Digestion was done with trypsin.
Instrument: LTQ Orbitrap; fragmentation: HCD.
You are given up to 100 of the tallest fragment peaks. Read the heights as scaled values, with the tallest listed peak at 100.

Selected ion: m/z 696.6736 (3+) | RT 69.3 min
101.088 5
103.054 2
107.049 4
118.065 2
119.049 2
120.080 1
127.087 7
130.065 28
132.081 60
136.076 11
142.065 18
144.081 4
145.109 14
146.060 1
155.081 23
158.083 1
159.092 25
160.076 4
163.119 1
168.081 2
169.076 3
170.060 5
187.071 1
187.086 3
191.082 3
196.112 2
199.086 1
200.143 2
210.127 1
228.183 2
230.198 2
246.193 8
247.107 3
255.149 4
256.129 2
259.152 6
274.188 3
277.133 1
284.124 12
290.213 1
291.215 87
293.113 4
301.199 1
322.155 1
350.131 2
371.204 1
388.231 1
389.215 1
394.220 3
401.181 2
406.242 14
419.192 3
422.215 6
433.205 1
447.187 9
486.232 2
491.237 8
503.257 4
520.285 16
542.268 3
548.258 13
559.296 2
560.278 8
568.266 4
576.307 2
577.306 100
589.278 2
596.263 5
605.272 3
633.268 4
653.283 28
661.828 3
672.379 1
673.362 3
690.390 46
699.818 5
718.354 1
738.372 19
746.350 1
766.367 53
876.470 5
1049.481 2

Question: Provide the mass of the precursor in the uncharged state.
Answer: In daltons, 2086.999, from (m/z − 1.00728) × 3.

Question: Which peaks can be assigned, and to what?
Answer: [(291.215, "y1 +K[+144.1021]"), (406.242, "y2 +D"), (520.285, "y3 +N"), (577.306, "y4 +G"), (690.390, "y5 +L"), (876.470, "y6 +W"), (661.828, "y10++"), (259.152, "b1 +[+144.1021]-N"), (422.215, "b2 +Y"), (596.263, "b3 +C[+71.0371]"), (653.283, "b4 +G"), (766.367, "b5 +L"), (1049.481, "b8 +PGE"), (274.188, "y1-NH3"), (388.231, "y2-H2O"), (389.215, "y2-NH3"), (503.257, "y3-NH3"), (559.296, "y4-H2O"), (560.278, "y4-NH3"), (672.379, "y5-H2O"), (673.362, "y5-NH3"), (738.372, "y12-NH3++"), (394.220, "a2"), (568.266, "a3"), (127.087, "int. PG-CO"), (155.081, "int. PG"), (187.071, "int. GE"), (284.124, "int. PGE"), (293.113, "int. EY"), (447.187, "int. PGEY"), (633.268, "int. PGEYW"), (746.350, "int. PGEYWL"), (136.076, "imm. Y"), (159.092, "imm. W"), (145.109, "cleaved tag")]

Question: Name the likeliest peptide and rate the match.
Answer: [+144.1021]-NYC[+71.0371]GLPGEYWLGNDK[+144.1021] [probable]

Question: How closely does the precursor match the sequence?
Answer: With a calculated m/z of 696.6748, the error comes to -1.7 ppm.

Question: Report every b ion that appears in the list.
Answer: b1, b2, b3, b4, b5 and b8.